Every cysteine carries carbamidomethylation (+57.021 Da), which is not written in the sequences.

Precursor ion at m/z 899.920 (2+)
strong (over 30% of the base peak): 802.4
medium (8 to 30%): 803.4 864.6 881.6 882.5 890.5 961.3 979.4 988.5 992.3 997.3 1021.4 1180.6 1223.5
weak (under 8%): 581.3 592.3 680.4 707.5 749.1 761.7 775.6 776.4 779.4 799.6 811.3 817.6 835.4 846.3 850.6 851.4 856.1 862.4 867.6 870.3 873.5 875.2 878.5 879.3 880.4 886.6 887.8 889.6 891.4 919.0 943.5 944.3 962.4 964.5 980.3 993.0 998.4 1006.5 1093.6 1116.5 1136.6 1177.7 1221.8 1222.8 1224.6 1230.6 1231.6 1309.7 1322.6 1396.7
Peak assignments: 592.3 y5, 802.4 y7, 988.5 y9, 1116.5 y10, 1231.6 y11, 811.3 b7, 997.3 b9, 979.4 b9-H2O, 803.4 y7 iso1, 998.4 b9 iso1
Sequence: FTMSTDQSVPLCGDIK
How sure: strong
Modified residues: only the fixed ones | Formula: C76H123N19O27S2 | Theoretical neutral mass: 1797.8277 Da | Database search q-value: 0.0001 | Measured neutral mass: 1797.825 Da | Order taken from the database: F1-T5, S8-V9, P10-L11, C12-K16

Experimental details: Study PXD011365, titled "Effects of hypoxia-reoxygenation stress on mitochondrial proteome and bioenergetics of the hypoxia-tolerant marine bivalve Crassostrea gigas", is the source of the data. Taxonomy: Magallana gigas. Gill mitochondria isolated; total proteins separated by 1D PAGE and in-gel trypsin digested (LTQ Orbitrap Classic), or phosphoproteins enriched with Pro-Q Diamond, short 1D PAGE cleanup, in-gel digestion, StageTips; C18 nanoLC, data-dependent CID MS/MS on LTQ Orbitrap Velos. Conditions of this sample: material: gill mitochondria; extract: phosphoprotein-enriched mitochondrial proteins. Proteins were proteolysed with trypsin. Fragment tolerance: 0.5 m/z.